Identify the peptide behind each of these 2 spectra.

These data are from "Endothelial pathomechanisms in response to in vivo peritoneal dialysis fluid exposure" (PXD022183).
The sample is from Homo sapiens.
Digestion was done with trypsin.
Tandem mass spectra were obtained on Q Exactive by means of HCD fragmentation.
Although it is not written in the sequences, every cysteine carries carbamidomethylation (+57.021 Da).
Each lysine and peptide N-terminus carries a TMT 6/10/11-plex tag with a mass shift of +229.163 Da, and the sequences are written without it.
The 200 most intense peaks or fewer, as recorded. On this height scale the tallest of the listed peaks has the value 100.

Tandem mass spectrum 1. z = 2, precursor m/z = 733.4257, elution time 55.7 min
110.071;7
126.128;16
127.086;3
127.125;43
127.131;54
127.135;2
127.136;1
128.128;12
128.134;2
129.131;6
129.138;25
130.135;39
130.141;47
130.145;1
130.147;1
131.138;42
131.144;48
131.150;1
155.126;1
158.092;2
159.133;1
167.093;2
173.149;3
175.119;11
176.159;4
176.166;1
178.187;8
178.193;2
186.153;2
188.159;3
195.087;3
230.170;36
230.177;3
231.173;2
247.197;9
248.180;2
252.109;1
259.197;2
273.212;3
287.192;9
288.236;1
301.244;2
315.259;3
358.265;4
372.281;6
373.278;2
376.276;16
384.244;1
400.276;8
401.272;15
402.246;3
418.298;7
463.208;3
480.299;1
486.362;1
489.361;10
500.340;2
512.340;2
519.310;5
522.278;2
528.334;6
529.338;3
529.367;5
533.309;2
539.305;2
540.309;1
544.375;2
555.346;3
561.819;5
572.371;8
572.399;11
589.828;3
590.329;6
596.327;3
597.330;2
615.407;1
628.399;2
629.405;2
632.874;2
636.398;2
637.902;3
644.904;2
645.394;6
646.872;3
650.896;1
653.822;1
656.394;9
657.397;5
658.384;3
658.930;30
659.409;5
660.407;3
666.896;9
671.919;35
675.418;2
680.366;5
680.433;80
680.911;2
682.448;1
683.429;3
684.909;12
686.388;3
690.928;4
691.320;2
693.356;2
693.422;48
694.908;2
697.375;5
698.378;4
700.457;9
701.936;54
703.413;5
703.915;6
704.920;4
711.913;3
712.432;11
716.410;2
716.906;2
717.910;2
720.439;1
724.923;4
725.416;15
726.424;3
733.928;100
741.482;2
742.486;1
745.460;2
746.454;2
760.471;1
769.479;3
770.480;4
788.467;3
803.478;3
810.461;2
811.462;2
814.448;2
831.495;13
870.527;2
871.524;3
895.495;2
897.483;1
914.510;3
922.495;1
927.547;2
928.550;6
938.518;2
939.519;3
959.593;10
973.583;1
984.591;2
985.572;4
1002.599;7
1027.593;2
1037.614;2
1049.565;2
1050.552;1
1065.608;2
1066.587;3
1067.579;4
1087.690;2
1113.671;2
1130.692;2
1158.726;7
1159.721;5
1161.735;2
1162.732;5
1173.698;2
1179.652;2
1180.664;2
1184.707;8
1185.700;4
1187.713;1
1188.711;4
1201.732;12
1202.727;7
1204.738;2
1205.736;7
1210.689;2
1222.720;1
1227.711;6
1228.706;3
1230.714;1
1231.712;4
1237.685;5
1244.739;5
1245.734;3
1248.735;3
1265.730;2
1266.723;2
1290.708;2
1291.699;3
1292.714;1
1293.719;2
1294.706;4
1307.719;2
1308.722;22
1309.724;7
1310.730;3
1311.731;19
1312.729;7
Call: GLQQITGHGGLR
Chance of being right: 0.90
Runners-up: -
Monoisotopic mass: 1464.8364 Da; Cleavages seen: 10 of 11; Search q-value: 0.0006; Organism: Homo sapiens; Order taken from the database: none
Fragment ions: {"110.071": "imm H", "126.128": "reporter ion", "127.125": "reporter ion", "127.131": "reporter ion", "127.135": "reporter ion", "127.136": "reporter ion", "128.128": "reporter ion", "128.134": "reporter ion", "129.131": "reporter ion", "129.138": "reporter ion", "130.135": "reporter ion", "130.141": "reporter ion", "130.145": "reporter ion", "130.147": "reporter ion", "131.138": "reporter ion", "131.144": "reporter ion", "131.150": "reporter ion", "158.092": "y1-NH3", "175.119": "y1", "230.170": "cleaved tag", "231.173": "cleaved tag isotope", "259.197": "a1", "287.192": "b1", "372.281": "a2", "400.276": "b2", "402.246": "y4", "500.340": "a3", "522.278": "y5-NH3", "528.334": "b3", "529.338": "b3 isotope", "539.305": "y5", "540.309": "y5 isotope", "589.828": "b10²⁺", "590.329": "y11²⁺", "596.327": "y6", "597.330": "y6 isotope", "628.399": "a4", "656.394": "b4", "657.397": "b4 isotope", "697.375": "y7", "698.378": "y7 isotope", "741.482": "a5", "742.486": "a5 isotope", "769.479": "b5", "810.461": "y8", "870.527": "b6", "927.547": "b7", "938.518": "y9", "1179.652": "y11", "1180.664": "y11 isotope"}

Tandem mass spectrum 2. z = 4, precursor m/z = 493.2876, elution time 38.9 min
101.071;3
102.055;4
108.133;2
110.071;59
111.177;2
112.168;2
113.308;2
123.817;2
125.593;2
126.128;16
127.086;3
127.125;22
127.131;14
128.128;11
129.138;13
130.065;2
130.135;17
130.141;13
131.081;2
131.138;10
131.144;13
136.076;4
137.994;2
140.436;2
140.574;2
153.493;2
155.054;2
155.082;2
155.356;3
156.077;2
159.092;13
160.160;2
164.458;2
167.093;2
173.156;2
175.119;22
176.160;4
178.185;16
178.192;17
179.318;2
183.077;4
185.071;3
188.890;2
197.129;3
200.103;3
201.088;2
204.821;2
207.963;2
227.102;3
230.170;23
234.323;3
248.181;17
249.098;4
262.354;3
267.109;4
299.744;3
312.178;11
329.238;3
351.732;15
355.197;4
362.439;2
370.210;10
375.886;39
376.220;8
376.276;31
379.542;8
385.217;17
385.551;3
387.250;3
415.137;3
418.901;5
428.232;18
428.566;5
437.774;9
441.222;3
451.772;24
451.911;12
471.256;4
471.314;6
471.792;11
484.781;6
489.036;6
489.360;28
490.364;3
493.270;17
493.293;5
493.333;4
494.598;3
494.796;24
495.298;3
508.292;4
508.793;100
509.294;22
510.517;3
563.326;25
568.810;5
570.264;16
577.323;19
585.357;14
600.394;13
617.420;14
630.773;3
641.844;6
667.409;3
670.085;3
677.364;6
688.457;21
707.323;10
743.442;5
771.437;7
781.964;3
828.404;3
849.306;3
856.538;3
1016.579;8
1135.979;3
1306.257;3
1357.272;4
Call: KDAENHEAQLK
Chance of being right: 0.99
Runners-up: -
Monoisotopic mass: 1969.1201 Da; Cleavages seen: 9 of 10; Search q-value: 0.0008; Organism: Homo sapiens; Order taken from the database: K1-D2
Fragment ions: {"101.071": "imm Q", "102.055": "imm E", "110.071": "imm H", "126.128": "reporter ion", "127.125": "reporter ion", "127.131": "reporter ion", "128.128": "reporter ion", "129.138": "reporter ion", "130.135": "reporter ion", "130.141": "reporter ion", "131.138": "reporter ion", "131.144": "reporter ion", "183.077": "int(AE-H2O)", "200.103": "int(AQ)", "201.088": "int(AE)", "230.170": "cleaved tag", "249.098": "int(HE-H2O)", "267.109": "int(HE)", "351.732": "b2²⁺", "376.276": "y1", "385.217": "b6³⁺", "385.551": "b6³⁺ isotope", "387.250": "b3²⁺", "428.232": "b7³⁺", "428.566": "b7³⁺ isotope", "451.772": "b4²⁺", "451.911": "b8³⁺", "489.036": "prec-NH3⁴⁺", "489.360": "y2", "490.364": "y2 isotope", "508.793": "b5²⁺", "509.294": "b5²⁺ isotope", "568.810": "b6-NH3²⁺", "577.323": "b6²⁺", "600.394": "y3-NH3", "617.420": "y3", "641.844": "b7²⁺", "677.364": "b8²⁺", "688.457": "y4", "1016.579": "b5"}